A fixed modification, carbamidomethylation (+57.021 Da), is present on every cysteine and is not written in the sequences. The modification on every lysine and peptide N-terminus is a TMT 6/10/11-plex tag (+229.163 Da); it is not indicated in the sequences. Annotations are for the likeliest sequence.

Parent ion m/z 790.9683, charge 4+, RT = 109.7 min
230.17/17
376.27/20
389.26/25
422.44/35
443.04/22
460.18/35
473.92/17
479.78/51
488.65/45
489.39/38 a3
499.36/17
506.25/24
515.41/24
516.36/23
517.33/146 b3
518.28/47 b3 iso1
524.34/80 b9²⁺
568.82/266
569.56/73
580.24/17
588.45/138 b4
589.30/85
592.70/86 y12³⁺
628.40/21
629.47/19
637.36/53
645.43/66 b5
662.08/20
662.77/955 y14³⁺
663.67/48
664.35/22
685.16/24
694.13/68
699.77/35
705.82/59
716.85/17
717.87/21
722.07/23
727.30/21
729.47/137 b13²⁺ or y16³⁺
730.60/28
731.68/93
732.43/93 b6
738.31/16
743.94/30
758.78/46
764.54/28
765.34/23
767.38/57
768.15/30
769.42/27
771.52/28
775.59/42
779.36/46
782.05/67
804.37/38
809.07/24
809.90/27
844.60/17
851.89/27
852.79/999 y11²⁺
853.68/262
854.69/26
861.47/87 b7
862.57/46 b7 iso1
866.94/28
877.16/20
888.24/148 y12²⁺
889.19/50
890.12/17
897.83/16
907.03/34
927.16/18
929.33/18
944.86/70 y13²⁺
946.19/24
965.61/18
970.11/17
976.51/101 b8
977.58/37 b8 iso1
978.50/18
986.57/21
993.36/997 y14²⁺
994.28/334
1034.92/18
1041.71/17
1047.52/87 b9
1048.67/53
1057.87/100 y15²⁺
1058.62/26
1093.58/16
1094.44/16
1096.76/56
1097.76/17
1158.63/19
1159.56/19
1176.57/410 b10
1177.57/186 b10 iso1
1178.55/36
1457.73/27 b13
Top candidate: SSIAGSEDAEPLAPPIKPIKPVTR, probability 0.99
Precursor mass error: -1.1 ppm
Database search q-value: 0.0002
Source protein: Histone-lysine N-methyltransferase 2A (KMT2A, Q03164)
Residues: 1114-1137
Species: Homo sapiens
Order taken from the database: S1-I3, P14-R24

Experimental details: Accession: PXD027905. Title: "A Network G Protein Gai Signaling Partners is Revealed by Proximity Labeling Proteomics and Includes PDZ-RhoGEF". Sample species: Homo sapiens. Reduction with DTT, chloroacetamide alkylation, trypsin digestion, C18 desalting, TMT10plex labeling, pooled, high-pH reversed-phase fractionation into 8 fractions; nano-LC C18 50 cm, Orbitrap Fusion, multinotch SPS-MS3 quantitation. The protease used was trypsin. Fragmentation: CID; instrument: Orbitrap Fusion. Fragments were measured at unit resolution, so match them within 0.5 m/z.